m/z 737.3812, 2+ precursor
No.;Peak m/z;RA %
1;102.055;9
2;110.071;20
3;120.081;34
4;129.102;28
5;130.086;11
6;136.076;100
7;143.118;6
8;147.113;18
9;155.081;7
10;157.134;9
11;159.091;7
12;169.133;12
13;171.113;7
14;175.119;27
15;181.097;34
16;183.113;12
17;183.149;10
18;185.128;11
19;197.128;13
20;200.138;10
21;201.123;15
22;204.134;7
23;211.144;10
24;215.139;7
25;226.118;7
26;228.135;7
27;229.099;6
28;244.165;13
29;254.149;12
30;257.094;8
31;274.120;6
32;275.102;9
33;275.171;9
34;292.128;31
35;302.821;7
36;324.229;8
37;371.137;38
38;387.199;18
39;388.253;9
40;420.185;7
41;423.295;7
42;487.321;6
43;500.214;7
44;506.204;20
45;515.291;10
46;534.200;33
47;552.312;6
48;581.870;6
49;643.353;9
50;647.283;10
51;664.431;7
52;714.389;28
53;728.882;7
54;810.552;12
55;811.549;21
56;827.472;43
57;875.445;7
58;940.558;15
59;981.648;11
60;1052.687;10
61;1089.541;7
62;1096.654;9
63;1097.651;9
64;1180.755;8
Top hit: C[Pyro-carbamidomethyl]LNYILAQKPDR
Confidence in the match: 75%
Close rivals: n/a
Precursor neutral mass: 1472.748 Da
Peaks accounted for: {"175.119": "y1", "387.199": "y3", "515.291": "y4", "643.353": "y5", "714.389": "y6", "827.472": "y7", "940.558": "y8", "552.312": "y9^2+", "257.094": "b2", "371.137": "b3", "534.200": "b4", "647.283": "b5", "229.099": "a2", "506.204": "a4", "136.076": "Y immonium"}

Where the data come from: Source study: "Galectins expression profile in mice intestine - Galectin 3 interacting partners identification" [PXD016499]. Organism(s): Mus musculus. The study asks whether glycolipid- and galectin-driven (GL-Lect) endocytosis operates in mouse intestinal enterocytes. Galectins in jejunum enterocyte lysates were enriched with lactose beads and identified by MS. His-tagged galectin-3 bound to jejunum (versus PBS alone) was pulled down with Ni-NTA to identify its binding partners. Conditions of this sample: strain: C57BL/6; material: jejunum enterocytes. Enzyme used for proteolysis: trypsin. Fragmentation was carried out by HCD.